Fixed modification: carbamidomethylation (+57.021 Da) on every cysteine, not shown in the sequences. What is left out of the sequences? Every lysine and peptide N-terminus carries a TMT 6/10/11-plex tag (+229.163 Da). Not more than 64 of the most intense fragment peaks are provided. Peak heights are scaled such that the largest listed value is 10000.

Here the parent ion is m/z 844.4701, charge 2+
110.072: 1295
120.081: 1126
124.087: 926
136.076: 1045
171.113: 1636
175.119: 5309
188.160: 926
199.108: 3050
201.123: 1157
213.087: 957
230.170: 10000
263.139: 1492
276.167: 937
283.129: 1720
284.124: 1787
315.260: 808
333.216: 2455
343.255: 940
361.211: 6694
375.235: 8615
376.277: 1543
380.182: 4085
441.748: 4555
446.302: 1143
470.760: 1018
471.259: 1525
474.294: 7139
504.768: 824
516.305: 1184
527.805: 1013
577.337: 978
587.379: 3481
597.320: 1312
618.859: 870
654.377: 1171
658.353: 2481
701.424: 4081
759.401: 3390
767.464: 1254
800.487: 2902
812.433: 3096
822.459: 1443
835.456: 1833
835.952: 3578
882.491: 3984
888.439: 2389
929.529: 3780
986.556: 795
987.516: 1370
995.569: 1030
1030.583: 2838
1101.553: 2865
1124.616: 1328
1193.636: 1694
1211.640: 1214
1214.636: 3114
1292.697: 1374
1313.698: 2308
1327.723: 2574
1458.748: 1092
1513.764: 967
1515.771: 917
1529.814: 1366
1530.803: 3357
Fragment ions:
mz,ion
175.119,y(1) +R
276.167,y(2) +T
375.235,y(3) +V
658.353,y(6) +PAD
759.401,y(7) +T
888.439,y(8) +E
987.516,y(9) +V
1101.553,y(10) +N
1214.636,y(11) +L
1327.723,y(12) +L
361.211,b(1) +M
474.294,b(2) +L
587.379,b(3) +L
701.424,b(4) +N
800.487,b(5) +V
929.529,b(6) +E
1030.583,b(7) +T
1313.698,b(10) +PAD
333.216,a(1)
446.302,a(2)
835.456,p-H2O^2+
835.952,p-NH3^2+
171.113,TP-CO internal
199.108,TP internal
201.123,VT internal
284.124,PAD internal
230.170,whole tag
Proposed peptide: MLLNVETPADVTR
Certainty: 99%
PTMs: only the fixed ones | Monoisotopic mass: 1686.9177 Da | Backbone bonds with an ion: 10 of 12 | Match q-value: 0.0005 | From protein: Ribosomal oxygenase 2 (Riox2, Q8CD15) | Taxon: Mus musculus | Residues the ladder does not order: P8-D10

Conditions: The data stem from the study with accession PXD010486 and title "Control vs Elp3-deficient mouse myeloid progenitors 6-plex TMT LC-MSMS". Sample: Mus musculus. The sample: material: bone marrow myeloid progenitor cells (Lineage- Sca1- Kit+); genotypes mixed: control (Elp3 floxed) and Elp3-deficient (Elp3 floxed vav-iCre), 3 each. Protein digestion was performed with trypsin. The instrument was Q Exactive.